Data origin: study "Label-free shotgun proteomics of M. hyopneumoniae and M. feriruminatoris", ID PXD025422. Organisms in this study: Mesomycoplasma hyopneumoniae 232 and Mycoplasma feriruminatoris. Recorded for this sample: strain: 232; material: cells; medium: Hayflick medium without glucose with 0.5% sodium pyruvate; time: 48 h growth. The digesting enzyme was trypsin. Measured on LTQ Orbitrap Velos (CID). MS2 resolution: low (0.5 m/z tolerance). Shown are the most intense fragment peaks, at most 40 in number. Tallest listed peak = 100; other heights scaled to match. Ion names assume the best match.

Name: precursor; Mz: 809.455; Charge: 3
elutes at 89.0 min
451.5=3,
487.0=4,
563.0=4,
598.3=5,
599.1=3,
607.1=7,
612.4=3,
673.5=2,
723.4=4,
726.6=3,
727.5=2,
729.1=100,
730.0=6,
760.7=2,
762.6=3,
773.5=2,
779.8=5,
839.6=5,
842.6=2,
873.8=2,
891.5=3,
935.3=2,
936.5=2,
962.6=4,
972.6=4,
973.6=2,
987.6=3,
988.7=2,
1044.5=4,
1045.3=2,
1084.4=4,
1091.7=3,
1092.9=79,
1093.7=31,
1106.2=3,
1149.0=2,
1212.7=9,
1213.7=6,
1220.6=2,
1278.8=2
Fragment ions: 729.1 (y20+++) | 1092.9 (y20++) | 1212.7 (y11) | 607.1 (y11++) | 839.6 (y8) | 987.6 (b9-H2O) | 612.4 (y6) | 726.6 (y7) | 873.8 (y16++) | 988.7 (b9-H2O M+1)
Assignment: QIPPEDIIVHAPYIINPASPIK as its M+1 isotope, probability 80%
Precursor neutral mass: 2425.343 Da (M+1 peak)